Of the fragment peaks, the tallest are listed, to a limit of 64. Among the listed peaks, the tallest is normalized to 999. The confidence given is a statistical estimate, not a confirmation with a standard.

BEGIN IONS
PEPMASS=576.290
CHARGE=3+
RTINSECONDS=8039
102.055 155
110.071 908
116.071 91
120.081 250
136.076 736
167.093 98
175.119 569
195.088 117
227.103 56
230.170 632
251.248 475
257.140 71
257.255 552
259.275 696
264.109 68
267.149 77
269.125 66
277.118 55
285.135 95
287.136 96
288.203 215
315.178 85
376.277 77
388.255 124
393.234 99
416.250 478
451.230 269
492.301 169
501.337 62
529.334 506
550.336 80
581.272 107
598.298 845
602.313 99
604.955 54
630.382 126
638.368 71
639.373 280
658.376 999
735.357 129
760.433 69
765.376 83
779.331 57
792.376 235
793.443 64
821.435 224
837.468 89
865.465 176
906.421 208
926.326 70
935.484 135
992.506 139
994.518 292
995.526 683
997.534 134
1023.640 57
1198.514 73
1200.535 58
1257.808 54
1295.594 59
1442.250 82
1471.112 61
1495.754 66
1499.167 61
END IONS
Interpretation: (tmt)-WIEYNGHFFER
Conf.: very high, 99%
Competing matches: none found
Modified residues: a TMT 6/10/11-plex tag on the N-terminus
Theoretical neutral mass: 1725.8466 Da
Share of listed intensity explained: 60%
Bonds covered: 9 of 10
Stretches of unproven order: F9-E10
Fragment annotation:
y1: 175.119
y3: 451.230
y4: 598.298
y5: 735.357
y6: 792.376
y7: 906.421
b1: 416.250
b2: 529.334
b3: 658.376
b4: 821.435
b5: 935.484
b6: 992.506
y2-NH3: 287.136
y4-NH3: 581.272
a1: 388.255
a2: 501.337
a3: 630.382
a4: 793.443
GH-CO internal: 167.093
GH internal: 195.088
HF-CO internal: 257.140
FE internal: 277.118
HF internal: 285.135
E immonium: 102.055
H immonium: 110.071
F immonium: 120.081
Y immonium: 136.076
tag ion: 230.170

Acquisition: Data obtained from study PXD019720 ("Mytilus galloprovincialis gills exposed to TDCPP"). The sample derives from Mytilus galloprovincialis. Proteins were proteolysed with trypsin. Measured on LTQ Orbitrap Elite.